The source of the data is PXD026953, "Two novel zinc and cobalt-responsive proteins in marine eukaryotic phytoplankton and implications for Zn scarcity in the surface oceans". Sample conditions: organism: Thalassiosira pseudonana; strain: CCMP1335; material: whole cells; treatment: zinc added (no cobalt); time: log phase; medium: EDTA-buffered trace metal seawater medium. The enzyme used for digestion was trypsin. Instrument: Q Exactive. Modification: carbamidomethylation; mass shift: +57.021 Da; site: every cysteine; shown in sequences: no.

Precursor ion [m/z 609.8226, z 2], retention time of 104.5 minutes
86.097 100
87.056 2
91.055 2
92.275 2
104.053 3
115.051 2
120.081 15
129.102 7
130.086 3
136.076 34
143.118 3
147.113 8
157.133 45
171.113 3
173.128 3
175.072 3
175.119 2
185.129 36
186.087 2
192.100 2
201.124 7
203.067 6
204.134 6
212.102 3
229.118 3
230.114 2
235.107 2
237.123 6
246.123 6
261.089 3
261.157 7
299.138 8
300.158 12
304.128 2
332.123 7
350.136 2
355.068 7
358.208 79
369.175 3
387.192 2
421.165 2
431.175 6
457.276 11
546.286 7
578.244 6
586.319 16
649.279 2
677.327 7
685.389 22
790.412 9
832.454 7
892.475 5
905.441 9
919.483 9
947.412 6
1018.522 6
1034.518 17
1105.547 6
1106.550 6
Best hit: LADSFVEVPGGK
Est. probability: 99%
Modified residues: none
Chemical formula: C55H87N13O18
Monoisotopic mass: 1217.6292 Da
Matched intensity: 74%
Backbone bonds with an ion: 11 of 11
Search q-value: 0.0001
Order not fixed by the main ion series: none
Fragment annotation: 86.097 (immonium L/I); 87.056 (int. GG-CO); 115.051 (int. GG); 120.081 (immonium F); 129.102 (y1-H2O); 130.086 (y1-NH3); 147.113 (y1); 157.133 (a2); 175.072 (int. DS-CO); 185.129 (b2); 201.124 (int. VE-CO); 203.067 (int. DS); 204.134 (y2); 212.102 (int. PGG); 229.118 (int. VE); 235.107 (int. SF); 261.157 (y3); 300.158 (b3); 332.123 (int. DSF-H2O); 350.136 (int. DSF); 358.208 (y4); 369.175 (b4-H2O); 387.192 (b4); 457.276 (y5); 586.319 (y6); 685.389 (y7); 832.454 (y8); 919.483 (y9); 1034.518 (y10); 1105.547 (y11); 1106.550 (y11 iso1)